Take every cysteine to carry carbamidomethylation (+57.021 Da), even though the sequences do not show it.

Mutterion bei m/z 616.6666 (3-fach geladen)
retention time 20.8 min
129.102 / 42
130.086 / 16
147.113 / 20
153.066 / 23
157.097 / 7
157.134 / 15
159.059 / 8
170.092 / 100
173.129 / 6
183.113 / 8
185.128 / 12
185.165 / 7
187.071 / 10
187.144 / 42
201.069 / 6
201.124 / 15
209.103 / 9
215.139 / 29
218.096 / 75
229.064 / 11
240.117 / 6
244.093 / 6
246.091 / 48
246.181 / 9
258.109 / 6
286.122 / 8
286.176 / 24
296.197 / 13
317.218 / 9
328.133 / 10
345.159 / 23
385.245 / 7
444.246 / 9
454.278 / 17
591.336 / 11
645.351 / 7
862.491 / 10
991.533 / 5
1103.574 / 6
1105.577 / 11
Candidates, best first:
  NMVTIALNEGTLHHAVK (secure, 99%)
Modified residues: none
Backbone bonds with an ion: 11 of 16
Protein: Small ribosomal subunit protein uS5 (rpsE, A0A191W6H3)
Protein positions: 70-86
Taxon: Vibrio anguillarum
Observed mass: 1846.978 Da
Assignments:
ion	m/z
y_1	147.11
y_2	246.18
y_3	317.22
y_4	454.28
y_5	591.34
y_8	862.49
y_9	991.53
y_10	1105.58
y_12++	645.35
b_2	246.09
b_3	345.16
y_1-H2O	129.10
y_1-NH3	130.09
b_2-NH3	229.06
b_3-NH3	328.13
a_2	218.10
int IA-CO	157.13
int VT-CO	173.13
int VT-H2O	183.11
int IA	185.13
int EG	187.07
int TI-CO	187.14
int VT	201.12
int HA	209.10
int TI	215.14
int NE	244.09
int TIA	286.18
int VTIA	385.25

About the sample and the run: Organism of origin: Vibrio anguillarum. The digest was prepared with trypsin. MS2 spectra: HCD, acquired on Q Exactive.